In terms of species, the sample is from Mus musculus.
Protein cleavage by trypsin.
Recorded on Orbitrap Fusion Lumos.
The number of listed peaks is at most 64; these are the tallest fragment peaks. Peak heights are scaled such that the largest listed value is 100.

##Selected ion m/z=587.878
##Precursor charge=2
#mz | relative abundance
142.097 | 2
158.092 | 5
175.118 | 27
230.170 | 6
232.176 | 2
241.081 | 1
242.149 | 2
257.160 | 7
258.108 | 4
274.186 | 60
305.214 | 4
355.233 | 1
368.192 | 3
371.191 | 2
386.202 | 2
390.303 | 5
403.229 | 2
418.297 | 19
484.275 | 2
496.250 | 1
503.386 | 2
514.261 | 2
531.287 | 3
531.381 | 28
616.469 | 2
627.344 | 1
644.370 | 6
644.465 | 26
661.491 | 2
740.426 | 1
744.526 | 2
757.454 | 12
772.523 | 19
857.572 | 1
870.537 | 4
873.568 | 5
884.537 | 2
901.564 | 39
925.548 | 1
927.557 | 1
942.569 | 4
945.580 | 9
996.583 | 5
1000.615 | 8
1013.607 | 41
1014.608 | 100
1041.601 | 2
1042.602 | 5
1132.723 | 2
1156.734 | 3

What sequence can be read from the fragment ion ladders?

The precursor, m/z 587.878 with charge state 2+, has neutral mass 1173.741 Da.

y ladder, read from the C-terminal end, beginning with water plus a proton (19.018):
y1 175.118: +156.100 = R
y2 274.186: +99.068 = V
y3 403.229: +129.043 = E
y4 531.287: +128.058 = Q
y5 644.370: +113.083 = L/I
y6 757.454: +113.084 = L/I
MH+ minus the last y ion: 417.29 = L/I with the terminal +304.21

b ladder, read from the N-terminal end, beginning with a proton (1.007):
b1 418.297: +417.290 = L/I with the terminal +304.21
b2 531.381: +113.084 = L/I
b3 644.465: +113.084 = L/I
b4 772.523: +128.058 = Q
b5 901.564: +129.041 = E
Subtracting water and the last b ion from MH+: 255.17 = a gap consistent with R + V

[TMTpro]-LLLQEVR matches; calculated mass 1173.741 Da. The ladders do not distinguish L from I.

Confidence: 99%
Fragment ions:
y1-NH3	158.092
y1	175.118
int. LQ	242.149
y2-NH3	257.160
int. QE	258.108
y2	274.186
whole tag	305.214
int. LLQ	355.233
int. LQE	371.191
y3-NH3	386.202
a1	390.303
y3	403.229
b1	418.297
int. LLQE	484.275
a2	503.386
y4-NH3	514.261
y4	531.287
b2	531.381
a3	616.469
y5-NH3	627.344
y5	644.370
b3	644.465
y6-NH3	740.426
a4	744.526
y6	757.454
b4	772.523
a5	873.568
b5-NH3	884.537
b5	901.564